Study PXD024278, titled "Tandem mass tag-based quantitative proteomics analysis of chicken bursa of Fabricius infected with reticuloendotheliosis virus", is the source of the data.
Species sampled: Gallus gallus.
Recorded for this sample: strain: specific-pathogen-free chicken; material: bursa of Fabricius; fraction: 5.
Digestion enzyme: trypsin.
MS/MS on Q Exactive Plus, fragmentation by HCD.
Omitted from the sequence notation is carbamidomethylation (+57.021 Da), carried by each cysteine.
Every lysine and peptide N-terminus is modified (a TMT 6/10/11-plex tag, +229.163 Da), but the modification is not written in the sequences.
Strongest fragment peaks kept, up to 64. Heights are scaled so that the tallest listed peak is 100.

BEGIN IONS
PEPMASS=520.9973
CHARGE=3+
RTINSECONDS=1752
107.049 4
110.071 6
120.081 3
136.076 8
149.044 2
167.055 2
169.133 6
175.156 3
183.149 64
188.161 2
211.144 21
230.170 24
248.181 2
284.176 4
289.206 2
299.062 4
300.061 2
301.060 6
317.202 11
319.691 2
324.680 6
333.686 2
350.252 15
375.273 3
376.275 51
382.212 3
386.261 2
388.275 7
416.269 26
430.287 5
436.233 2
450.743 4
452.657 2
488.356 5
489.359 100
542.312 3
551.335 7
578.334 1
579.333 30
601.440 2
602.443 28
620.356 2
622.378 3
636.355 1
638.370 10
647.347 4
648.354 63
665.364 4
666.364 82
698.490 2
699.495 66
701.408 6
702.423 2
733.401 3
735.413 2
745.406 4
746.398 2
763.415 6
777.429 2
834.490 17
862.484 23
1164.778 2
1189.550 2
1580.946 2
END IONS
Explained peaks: 376.275 = y1 +K | 489.359 = y2 +L | 602.443 = y3 +I | 699.495 = y4 +P | 350.252 = y4++ | 317.202 = b1 +S | 416.269 = b2 +V | 579.333 = b3 +Y | 666.364 = b4 +S | 763.415 = b5 +P | 862.484 = b6 +V | 648.354 = b4-H2O | 745.406 = b5-H2O | 289.206 = a1 | 388.275 = a2 | 551.335 = a3 | 638.370 = a4 | 834.490 = a6 | 183.149 = int. PI-CO | 211.144 = int. PI | 136.076 = immonium Y | 230.170 = intact tag
Top hit: SVYSPVPILK, very strong
Modified residues: only the fixed ones | Calculated mass: 1559.9693 Da | Mass error: +0.5 ppm